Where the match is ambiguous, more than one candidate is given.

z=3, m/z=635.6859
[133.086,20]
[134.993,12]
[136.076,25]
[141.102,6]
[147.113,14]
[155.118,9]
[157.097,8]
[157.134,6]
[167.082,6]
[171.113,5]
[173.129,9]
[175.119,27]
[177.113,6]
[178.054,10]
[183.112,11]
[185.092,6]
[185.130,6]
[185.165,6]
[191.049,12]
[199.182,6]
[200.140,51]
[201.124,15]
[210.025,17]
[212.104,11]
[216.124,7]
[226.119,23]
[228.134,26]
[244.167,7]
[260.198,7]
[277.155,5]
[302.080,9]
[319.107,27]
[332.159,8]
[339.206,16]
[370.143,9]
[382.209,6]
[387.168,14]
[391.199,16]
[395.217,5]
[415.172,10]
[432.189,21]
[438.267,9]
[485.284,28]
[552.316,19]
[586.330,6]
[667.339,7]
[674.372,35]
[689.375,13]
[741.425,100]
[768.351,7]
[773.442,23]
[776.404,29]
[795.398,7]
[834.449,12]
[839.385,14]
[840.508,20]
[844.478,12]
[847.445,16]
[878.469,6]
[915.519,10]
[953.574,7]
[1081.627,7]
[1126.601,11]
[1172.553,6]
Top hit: NIPQIVNPNAAVGVEELK, 90%
PTMs: none | Monoisotopic mass: 1904.0367 Da | Mass error: -0.4 ppm | Share of listed intensity explained: 23% | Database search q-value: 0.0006 | Protein's organism: Saccharomyces cerevisiae | Observed mass: 1904.036 Da | Order not shown by the fragments: N1-I2, P3-N7, P8-N9, G13-E16
Interpreted peaks:
* 147.113 = y1
* 200.140 = a2
* 228.134 = b2
* 260.198 = y2
* 552.316 = internal PQIVN
* 674.372 = y6
* 773.442 = y7
* 844.478 = y8
* 915.519 = y9
* 1126.601 = y11

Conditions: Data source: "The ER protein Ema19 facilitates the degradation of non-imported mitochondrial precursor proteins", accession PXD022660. The study's record names Chlamydomonas reinhardtii and Saccharomyces cerevisiae. The sample: material: cell lysate; medium: full medium with 2% glucose; extract: GFP-Trap co-immunoprecipitation, on-bead tryptic digest. Digestion enzyme: trypsin. Instrument: Q Exactive HF. Multiply charged fragments may be listed at their singly charged m/z, since the data were charge-deconvoluted.